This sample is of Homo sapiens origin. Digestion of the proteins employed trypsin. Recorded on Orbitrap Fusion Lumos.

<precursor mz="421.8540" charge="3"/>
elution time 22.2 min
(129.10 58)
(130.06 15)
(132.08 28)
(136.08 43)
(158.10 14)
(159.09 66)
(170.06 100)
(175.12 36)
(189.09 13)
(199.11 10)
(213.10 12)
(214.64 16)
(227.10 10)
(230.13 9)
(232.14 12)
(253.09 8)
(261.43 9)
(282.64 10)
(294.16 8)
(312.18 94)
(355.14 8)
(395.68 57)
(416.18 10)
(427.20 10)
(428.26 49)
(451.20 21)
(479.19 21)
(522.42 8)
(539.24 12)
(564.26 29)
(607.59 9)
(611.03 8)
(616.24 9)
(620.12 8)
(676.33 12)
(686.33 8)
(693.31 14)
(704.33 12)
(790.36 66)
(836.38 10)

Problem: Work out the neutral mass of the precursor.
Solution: It is 1262.540 Da, since (m/z − 1.00728) × 3 gives that value.

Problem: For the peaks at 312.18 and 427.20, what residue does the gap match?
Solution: Spacing 115.02 -> aspartate (D), residue mass 115.03.

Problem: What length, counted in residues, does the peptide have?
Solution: Residues: 10.

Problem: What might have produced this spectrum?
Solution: WASEPEHDHR 99%

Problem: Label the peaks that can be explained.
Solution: 159.09 = W immonium; 175.12 = y1; 199.11 = internal-EP-CO; 227.10 = internal-EP; 230.13 = a2; 253.09 = internal-HD; 282.64 = y4++; 294.16 = y2-H2O; 312.18 = y2; 395.68 = y6++; 416.18 = precursor-NH3+++; 427.20 = y3; 451.20 = y7-H2O++; 479.19 = internal-PEHD; 539.24 = y9++; 564.26 = y4; 616.24 = internal-PEHDH; 693.31 = y5; 790.36 = y6

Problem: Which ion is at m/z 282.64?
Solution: The m/z 282.64 peak is y4++, meaning the last 4 residues (HDHR), charge 2+.